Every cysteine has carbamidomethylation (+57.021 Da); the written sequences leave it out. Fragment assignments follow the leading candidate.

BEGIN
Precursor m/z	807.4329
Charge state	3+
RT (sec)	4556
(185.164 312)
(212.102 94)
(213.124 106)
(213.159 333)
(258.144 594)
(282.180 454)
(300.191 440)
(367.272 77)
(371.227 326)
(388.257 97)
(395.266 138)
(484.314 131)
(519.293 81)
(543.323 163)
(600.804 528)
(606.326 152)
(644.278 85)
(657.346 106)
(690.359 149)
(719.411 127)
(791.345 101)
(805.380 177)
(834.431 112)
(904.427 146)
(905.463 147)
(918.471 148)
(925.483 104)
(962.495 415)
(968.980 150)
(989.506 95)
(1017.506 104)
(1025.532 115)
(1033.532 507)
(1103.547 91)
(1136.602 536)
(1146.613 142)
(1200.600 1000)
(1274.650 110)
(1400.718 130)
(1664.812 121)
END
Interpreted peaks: {"b3": 258.144, "b4": 371.227, "y3": 388.257, "b5": 484.314, "y4": 519.293, "y5": 606.326, "y6": 719.411, "y7": 834.431, "y8": 905.463, "y9": 962.495, "y18 2+": 968.980, "y19 2+": 1025.532, "y10": 1033.532, "y11": 1146.613, "b12": 1274.650, "y15": 1664.812}
Top hit: SAVLISGKPNCFIAGADISMLQK, probability 90%
PTMs: only the fixed ones
Error: +6.8 ppm
Explained intensity: 37%
Bonds covered: 13 of 22
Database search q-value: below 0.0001
From protein: Trifunctional enzyme subunit alpha, mitochondrial (A0A7M7GF85)
Protein's organism: Nasonia vitripennis
Further peaks fit a co-eluting peptide: LVSLPNALDM(ox)PLTGR (2+), giving b2 213.159, b3 300.191, y5 543.323, y6 690.359, y7 805.380, y8 918.471, y9 989.506, y10 1103.547, y11 1200.600, y13 1400.718

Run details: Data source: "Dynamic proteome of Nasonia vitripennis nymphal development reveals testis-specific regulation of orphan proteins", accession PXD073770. The sample analysed here came from Nasonia vitripennis. Protein digestion was performed with trypsin. The peptides were measured on Q Exactive HF.